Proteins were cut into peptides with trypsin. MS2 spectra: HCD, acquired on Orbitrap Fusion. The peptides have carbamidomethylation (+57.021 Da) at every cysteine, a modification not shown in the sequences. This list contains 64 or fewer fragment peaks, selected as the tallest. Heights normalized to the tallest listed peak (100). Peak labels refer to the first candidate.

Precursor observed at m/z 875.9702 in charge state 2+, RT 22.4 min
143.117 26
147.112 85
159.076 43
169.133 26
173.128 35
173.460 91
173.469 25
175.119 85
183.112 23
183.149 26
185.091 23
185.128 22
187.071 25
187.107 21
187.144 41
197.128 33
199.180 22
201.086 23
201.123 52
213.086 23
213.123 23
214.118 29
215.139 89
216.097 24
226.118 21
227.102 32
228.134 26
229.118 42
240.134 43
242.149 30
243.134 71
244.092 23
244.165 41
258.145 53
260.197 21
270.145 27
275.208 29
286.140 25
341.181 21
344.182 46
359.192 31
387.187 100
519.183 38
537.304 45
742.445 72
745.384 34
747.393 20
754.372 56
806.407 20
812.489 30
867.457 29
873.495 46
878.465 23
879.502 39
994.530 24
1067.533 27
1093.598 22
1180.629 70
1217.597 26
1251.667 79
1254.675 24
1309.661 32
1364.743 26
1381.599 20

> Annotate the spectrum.
y_1 +K 147.112 | y_2 +K 275.208 | y_7 742.445 | y_8 +H 879.502 | y_9 +D 994.530 | y_10 +V 1093.598 | y_11 +S 1180.629 | y_12 +A 1251.667 | y_13 +I 1364.743 | y_14++ +E 747.393 | b_2 +TG 159.076 | b_3 +V 258.145 | b_4 +E 387.187 | b_3-H2O 240.134 | a_4 359.192 | p-NH3++ 867.457 | int. GVE 286.140

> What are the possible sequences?
TGVEIASVDHPAEGLKK - confident, 99%

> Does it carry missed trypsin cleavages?
The enzyme failed to cut after K16, giving a count of 1.